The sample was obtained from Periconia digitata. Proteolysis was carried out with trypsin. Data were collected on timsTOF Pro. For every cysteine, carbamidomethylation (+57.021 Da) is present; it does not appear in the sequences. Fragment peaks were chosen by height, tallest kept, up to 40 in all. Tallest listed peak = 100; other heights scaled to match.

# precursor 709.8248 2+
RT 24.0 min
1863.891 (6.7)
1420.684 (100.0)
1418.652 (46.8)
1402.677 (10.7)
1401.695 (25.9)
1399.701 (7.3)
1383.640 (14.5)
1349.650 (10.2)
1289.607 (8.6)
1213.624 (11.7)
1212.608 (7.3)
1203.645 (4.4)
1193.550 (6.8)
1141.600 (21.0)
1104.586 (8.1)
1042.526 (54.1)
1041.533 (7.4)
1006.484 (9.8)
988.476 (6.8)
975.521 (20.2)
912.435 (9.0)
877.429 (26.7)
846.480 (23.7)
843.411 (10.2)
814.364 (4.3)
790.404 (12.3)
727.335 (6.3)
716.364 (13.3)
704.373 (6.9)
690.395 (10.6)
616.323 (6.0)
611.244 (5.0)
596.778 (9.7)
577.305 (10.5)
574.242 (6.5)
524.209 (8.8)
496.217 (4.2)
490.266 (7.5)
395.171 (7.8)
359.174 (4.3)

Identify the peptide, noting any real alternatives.
EPWESSNVDLSR [99%]

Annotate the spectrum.
y4+ (490.266); y7+ (790.404); y8+ (877.429); y9+ (1006.484); y10++ (596.778); y11+ (1289.607); y9-H2O+ (988.476); b3-H2O+ (395.171); b4-H2O+ (524.209); b5-H2O+ (611.244); prec+ (1418.652)